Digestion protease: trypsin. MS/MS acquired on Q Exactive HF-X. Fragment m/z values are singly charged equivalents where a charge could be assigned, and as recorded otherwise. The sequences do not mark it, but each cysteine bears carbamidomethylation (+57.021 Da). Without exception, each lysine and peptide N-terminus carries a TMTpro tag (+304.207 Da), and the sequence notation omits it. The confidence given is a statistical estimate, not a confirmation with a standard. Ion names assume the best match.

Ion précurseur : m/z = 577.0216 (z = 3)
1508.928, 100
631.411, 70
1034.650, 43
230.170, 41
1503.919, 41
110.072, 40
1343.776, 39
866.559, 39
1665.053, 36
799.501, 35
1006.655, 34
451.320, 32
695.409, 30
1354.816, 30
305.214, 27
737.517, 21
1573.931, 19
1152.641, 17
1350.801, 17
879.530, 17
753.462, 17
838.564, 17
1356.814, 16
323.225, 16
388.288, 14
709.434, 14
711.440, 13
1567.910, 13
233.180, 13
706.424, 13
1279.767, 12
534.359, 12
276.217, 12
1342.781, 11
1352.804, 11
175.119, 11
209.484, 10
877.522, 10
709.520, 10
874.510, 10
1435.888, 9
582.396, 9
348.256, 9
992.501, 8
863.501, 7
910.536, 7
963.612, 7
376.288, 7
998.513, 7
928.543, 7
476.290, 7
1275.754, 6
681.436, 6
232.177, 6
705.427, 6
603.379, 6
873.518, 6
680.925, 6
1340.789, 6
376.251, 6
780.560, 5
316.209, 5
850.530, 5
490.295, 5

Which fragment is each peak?
- 451.32: y1 +K
- 695.41: y3 +PM(ox)
- 863.50: y5 +PA
- 737.52: b1 +K
- 866.56: b2 +E
- 963.61: b3 +P
- 1034.65: b4 +A
- 534.36: y2-CH4SO
- 631.41: y3-CH4SO
- 799.50: y5-CH4SO
- 928.54: y6-CH4SO
- 709.52: a1
- 838.56: a2
- 1006.66: a4
- 305.21: intact tag

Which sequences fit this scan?
KEPAPM(ox)K, probability 0.98

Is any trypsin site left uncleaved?
1, on the C-terminal side of K1.

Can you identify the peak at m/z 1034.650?
The ion b4 accounts for m/z 1034.650: the first 4 residues (KEPA), charge 1+.